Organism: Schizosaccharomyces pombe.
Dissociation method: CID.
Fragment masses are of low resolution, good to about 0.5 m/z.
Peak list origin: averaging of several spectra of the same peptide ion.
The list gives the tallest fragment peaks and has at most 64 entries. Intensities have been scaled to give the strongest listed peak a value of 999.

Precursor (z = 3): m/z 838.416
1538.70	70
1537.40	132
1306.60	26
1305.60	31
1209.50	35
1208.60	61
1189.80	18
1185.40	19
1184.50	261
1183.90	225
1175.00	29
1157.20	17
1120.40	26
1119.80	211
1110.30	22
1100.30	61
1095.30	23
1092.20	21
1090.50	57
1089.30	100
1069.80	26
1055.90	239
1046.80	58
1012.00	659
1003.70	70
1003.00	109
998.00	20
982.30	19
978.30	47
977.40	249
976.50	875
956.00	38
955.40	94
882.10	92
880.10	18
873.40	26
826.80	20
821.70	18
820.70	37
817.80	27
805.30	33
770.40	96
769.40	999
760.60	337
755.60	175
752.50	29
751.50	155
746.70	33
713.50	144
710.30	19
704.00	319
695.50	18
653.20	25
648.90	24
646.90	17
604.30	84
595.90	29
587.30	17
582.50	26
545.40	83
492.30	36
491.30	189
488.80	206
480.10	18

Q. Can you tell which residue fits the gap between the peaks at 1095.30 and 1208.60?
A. Delta = 113.30; match: leucine or isoleucine (L/I) (residue mass 113.08).

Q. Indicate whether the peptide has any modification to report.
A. Yes. Present: carbamidomethylation on C9.

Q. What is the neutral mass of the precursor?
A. Neutral mass = 3 × (m/z − 1.00728) = 2512.226 Da.

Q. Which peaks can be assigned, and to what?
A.
- 491.30: y4
- 604.30: y5 +L
- 751.50: y6 +F
- 976.50: y8 +PQ
- 488.80: y8²⁺
- 1089.30: y9 +L
- 545.40: y9²⁺
- 1305.60: y11 +SE
- 653.20: y11²⁺
- 1100.30: y19²⁺
- 1095.30: b10
- 1208.60: b11 +L
- 769.40: b14²⁺ +SEL
- 817.80: b15²⁺ +P
- 882.10: b16²⁺ +Q
- 955.40: b17²⁺ +F
- 1012.00: b18²⁺ +L
- 1119.80: b20²⁺ +SQ
- 1184.50: b21²⁺ +E
- 805.30: b8-NH3
- 595.90: b11-H2O²⁺
- 760.60: b14-H2O²⁺
- 1003.00: b18-H2O²⁺
- 1175.00: b21-H2O²⁺
- 492.30: y4 iso1
- 752.50: y6 iso1
- 977.40: y8 iso1
- 1090.50: y9 iso1
- 1209.50: b11 iso1
- 1306.60: y11 iso1

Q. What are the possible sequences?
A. NSIASHPDC(cam)LLSELPQFLSQEK
Estimated confidence: 99%

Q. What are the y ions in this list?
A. y4, y5, y6, y8, y9, y11 and y19.

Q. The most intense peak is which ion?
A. m/z 769.40 = b14²⁺; the first 14 residues (NSIASHPDCLLSEL), charge 2+.

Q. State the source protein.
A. Uncharacterized protein C16H5.12c (SPBC16H5.12c, O42947), residues 130 to 151.

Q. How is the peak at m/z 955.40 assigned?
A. Peak at m/z 955.40, assigned b17²⁺: the first 17 residues (NSIASHPDCLLSELPQF), charge 2+.